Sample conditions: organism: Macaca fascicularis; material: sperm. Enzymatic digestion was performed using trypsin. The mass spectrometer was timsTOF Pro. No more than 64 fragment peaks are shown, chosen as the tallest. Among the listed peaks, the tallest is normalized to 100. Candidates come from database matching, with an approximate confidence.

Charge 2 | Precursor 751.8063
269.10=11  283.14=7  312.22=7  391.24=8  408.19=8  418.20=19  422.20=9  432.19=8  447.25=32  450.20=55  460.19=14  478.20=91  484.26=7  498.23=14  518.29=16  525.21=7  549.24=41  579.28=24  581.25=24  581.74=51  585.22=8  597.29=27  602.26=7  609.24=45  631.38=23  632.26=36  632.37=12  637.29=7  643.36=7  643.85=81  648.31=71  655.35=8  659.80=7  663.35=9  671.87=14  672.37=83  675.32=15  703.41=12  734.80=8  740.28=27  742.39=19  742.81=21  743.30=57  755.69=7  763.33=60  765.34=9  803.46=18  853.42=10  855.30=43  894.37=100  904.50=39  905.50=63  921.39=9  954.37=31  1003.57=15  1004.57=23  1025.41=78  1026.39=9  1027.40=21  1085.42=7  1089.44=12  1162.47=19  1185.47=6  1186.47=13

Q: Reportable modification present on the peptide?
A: Yes; cyclisation to pyroglutamate on the N-terminus.

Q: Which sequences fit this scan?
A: [-17.0265]-QQTHMMDVMQDR - very high

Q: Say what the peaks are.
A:
HM internal	269.10
y3	418.20
a4	450.20
b4-H2O	460.19
b4	478.20
y4	549.24
a5	581.25
y9++	581.74
b5	609.24
y10++	632.26
y5	648.31
b6	740.28
parent-NH3++	743.30
y6	763.33
b7	855.30
y7	894.37
b8	954.37
y8	1025.41
b9	1085.42
y9	1162.47

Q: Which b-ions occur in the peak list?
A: b4, b5, b6, b7, b8 and b9.

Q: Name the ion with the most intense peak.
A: Identity of m/z 894.37: y7 - the last 7 residues (MDVMQDR), charge 1+.

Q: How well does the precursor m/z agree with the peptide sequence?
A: The expected m/z is 751.8129, making the error -8.8 ppm.

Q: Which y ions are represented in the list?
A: y3, y4, y5, y6, y7, y8, y9 and y10.